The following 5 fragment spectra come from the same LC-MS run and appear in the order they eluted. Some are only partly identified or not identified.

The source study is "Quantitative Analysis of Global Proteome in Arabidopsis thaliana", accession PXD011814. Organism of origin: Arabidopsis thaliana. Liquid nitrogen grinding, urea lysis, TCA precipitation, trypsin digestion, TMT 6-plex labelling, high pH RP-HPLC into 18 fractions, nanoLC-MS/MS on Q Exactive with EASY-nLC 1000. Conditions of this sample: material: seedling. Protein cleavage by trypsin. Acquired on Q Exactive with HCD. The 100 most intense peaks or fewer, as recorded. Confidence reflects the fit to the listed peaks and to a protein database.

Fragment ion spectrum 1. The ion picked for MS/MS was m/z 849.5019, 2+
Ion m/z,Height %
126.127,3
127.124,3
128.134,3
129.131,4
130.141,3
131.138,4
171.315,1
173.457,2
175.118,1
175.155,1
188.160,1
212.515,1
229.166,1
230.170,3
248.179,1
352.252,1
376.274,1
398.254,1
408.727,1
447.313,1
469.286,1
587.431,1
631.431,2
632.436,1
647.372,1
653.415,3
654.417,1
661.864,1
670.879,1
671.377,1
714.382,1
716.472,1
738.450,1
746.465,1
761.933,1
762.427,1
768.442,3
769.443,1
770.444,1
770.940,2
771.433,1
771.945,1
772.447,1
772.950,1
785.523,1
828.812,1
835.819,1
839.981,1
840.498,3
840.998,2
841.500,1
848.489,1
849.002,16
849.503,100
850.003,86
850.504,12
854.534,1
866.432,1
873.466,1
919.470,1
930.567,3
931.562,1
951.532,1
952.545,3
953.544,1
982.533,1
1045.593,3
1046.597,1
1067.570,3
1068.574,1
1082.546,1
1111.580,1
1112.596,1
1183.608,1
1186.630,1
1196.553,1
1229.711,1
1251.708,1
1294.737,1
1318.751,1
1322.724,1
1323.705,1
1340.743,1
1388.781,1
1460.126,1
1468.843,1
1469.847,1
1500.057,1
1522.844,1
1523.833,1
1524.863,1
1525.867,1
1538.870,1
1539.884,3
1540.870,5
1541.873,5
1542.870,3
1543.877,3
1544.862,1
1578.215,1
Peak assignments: 126.127 reporter, 127.124 reporter, 128.134 reporter, 129.131 reporter, 130.141 reporter, 131.138 reporter, 230.170 cleaved tag, 376.274 y1, 447.313 y2, 587.431 b1, 631.431 y4, 632.436 y4 M+1, 661.864 b8²⁺, 716.472 b2, 768.442 y5, 769.443 y5 M+1, 770.444 y5 M+2, 840.498 precursor-H2O²⁺, 840.998 precursor-H2O²⁺ M+1, 841.500 precursor-H2O²⁺ M+2, 849.503 precursor²⁺, 850.003 precursor²⁺ M+1, 850.504 precursor²⁺ M+2, 866.432 y6-NH3, 930.567 b4, 931.562 b4 M+1, 982.533 y7, 1067.570 b5, 1068.574 b5 M+1, 1111.580 y8, 1251.708 b7, 1294.737 a8, 1322.724 b8
Match: [+229.1629]-K[+229.1629]EVDDAIAK[+229.1629] + a sodium ion in place of a proton (+21.982 Da) (site open)
Posterior probability: 90%

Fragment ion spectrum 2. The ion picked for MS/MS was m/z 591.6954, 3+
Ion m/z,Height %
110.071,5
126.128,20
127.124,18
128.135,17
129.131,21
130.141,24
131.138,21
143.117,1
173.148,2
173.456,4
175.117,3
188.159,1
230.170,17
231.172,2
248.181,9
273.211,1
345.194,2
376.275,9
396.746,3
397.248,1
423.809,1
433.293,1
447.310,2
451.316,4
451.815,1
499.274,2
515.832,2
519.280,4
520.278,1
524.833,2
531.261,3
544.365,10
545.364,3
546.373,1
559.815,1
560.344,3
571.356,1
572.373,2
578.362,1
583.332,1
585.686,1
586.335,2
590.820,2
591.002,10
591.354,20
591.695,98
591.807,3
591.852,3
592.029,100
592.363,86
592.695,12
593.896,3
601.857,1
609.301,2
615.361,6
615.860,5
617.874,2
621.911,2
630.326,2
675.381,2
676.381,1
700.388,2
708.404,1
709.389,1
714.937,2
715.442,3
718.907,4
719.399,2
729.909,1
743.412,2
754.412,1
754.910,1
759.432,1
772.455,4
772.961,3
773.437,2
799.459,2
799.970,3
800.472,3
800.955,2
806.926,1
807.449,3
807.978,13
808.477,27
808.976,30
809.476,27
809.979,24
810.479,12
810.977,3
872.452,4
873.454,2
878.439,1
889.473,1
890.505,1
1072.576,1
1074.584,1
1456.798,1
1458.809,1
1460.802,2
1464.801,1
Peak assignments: 126.128 reporter, 127.124 reporter, 128.135 reporter, 129.131 reporter, 130.141 reporter, 131.138 reporter, 230.170 cleaved tag, 231.172 cleaved tag M+1, 345.194 b1, 376.275 y1, 447.310 y2, 451.316 y4²⁺, 451.815 y4²⁺ M+1, 515.832 y5²⁺, 531.261 b3, 544.365 y3, 545.364 y3 M+1, 546.373 y3 M+2, 572.373 y6²⁺, 585.686 precursor-H2O³⁺, 591.695 precursor³⁺, 592.029 precursor³⁺ M+1, 592.363 precursor³⁺ M+2, 592.695 precursor³⁺ M+3, 615.361 b7²⁺, 615.860 b7²⁺ M+1, 621.911 y7²⁺, 630.326 b4, 714.937 y9²⁺, 715.442 y9²⁺ M+1, 743.412 b5, 872.452 b6, 873.454 b6 M+1
Match: [+229.1629]-N[+0.9840]GEVLEK[+229.1629]PAK[+229.1629]
Posterior probability: 99%

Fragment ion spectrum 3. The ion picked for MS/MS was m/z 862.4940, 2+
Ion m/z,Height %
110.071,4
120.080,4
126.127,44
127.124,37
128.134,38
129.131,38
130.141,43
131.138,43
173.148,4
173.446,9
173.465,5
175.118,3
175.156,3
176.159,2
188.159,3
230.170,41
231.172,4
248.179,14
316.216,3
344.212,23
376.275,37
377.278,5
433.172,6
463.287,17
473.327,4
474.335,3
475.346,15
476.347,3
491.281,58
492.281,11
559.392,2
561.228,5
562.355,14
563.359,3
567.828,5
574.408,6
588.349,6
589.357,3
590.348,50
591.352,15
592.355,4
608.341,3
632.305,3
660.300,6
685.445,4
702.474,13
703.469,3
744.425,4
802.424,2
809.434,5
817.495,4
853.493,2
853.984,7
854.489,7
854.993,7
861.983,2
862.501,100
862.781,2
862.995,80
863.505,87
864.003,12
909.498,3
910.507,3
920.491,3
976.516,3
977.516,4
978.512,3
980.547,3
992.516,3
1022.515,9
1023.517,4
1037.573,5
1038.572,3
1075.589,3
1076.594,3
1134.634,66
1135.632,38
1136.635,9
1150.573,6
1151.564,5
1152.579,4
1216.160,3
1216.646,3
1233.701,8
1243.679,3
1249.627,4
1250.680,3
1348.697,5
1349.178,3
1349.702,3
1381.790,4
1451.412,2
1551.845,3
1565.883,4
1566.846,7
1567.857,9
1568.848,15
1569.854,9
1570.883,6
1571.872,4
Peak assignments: 120.080 Imm-F, 126.127 reporter, 127.124 reporter, 128.134 reporter, 129.131 reporter, 130.141 reporter, 131.138 reporter, 230.170 cleaved tag, 231.172 cleaved tag M+1, 316.216 a1, 344.212 b1, 376.275 y1, 377.278 y1 M+1, 433.172 int PGYN[+0.9840], 463.287 a2, 475.346 y2, 476.347 y2 M+1, 491.281 b2, 492.281 b2 M+1, 561.228 int PGYN[+0.9840]Q, 562.355 a3, 563.359 a3 M+1, 567.828 y8²⁺, 574.408 y3, 590.348 b3, 591.352 b3 M+1, 592.355 b3 M+2, 660.300 int PGYN[+0.9840]QV, 685.445 y4-NH3, 702.474 y4, 744.425 b5, 817.495 y5, 853.493 precursor-H2O²⁺, 853.984 precursor-NH3²⁺, 854.489 precursor-NH3²⁺ M+1, 854.993 precursor-NH3²⁺ M+2, 980.547 y6, 1022.515 b7, 1023.517 b7 M+1, 1037.573 y7, 1038.572 y7 M+1, 1134.634 y8, 1135.632 y8 M+1, 1136.635 y8 M+2, 1150.573 b8, 1233.701 y9, 1249.627 b9, 1348.697 b10, 1349.702 b10 M+1
Match: [+229.1629]-NFVPGYN[+0.9840]QVVK[+229.1629]
Posterior probability: 99%

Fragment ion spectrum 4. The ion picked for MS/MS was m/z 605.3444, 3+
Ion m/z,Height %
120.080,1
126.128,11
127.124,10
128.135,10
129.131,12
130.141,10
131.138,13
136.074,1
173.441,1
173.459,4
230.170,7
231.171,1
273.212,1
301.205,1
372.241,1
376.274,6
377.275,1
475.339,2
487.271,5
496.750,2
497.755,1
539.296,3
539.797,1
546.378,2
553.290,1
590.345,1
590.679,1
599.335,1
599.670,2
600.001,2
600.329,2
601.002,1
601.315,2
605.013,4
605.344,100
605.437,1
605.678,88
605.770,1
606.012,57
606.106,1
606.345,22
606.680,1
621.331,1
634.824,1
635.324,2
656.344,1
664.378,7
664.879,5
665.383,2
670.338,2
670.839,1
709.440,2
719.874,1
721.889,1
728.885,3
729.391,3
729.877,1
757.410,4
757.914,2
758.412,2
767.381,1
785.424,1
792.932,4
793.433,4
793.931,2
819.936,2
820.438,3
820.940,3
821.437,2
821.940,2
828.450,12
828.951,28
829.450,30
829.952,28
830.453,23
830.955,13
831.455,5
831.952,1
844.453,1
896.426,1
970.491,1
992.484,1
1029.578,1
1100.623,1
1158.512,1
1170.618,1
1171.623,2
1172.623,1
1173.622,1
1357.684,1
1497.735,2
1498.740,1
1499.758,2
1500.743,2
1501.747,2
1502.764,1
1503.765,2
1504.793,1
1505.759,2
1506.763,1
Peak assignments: nothing assigned
Match: no confident match

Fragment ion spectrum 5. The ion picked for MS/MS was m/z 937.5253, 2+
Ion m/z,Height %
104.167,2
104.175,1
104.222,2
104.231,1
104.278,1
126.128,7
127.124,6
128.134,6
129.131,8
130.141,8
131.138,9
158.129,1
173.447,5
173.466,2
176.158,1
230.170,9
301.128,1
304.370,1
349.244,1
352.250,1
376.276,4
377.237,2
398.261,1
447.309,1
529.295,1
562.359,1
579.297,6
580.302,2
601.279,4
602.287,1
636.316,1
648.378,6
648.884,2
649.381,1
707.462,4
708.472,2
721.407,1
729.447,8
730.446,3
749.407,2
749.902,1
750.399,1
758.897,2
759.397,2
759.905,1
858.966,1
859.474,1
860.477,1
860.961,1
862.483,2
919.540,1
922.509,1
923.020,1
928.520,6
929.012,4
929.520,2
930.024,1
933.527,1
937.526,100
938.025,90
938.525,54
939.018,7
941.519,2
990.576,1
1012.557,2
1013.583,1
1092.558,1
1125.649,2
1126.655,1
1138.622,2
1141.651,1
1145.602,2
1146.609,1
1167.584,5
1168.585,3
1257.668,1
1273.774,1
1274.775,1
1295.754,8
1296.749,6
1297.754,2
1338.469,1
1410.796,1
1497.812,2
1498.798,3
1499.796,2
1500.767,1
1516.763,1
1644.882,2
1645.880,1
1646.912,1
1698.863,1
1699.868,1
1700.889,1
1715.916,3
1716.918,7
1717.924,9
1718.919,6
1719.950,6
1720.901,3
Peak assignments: 126.128 reporter, 127.124 reporter, 128.134 reporter, 129.131 reporter, 130.141 reporter, 131.138 reporter, 230.170 cleaved tag, 349.244 a1, 376.276 y1, 377.237 b1, 447.309 y2, 579.297 b3, 580.302 b3 M+1, 636.316 b4, 648.378 y10²⁺, 648.884 y10²⁺ M+1, 649.381 y10²⁺ M+2, 707.462 y4, 721.407 a5, 749.407 b5, 862.483 b6, 928.520 precursor-H2O²⁺, 933.527 b7, 937.526 precursor²⁺, 938.025 precursor²⁺ M+1, 938.525 precursor²⁺ M+2, 939.018 precursor²⁺ M+3, 941.519 y6, 1012.557 y7, 1125.649 y8, 1126.655 y8 M+1, 1167.584 b9, 1168.585 b9 M+1, 1295.754 y10, 1296.749 y10 M+1, 1297.754 y10 M+2, 1410.796 y11, 1497.812 y12, 1498.798 b12, 1499.796 b12 M+1
Match: [+229.1629]-FSDGLIAPDFLAK[+229.1629] + a sodium ion in place of a proton (+21.982 Da) (site open)
Posterior probability: 90%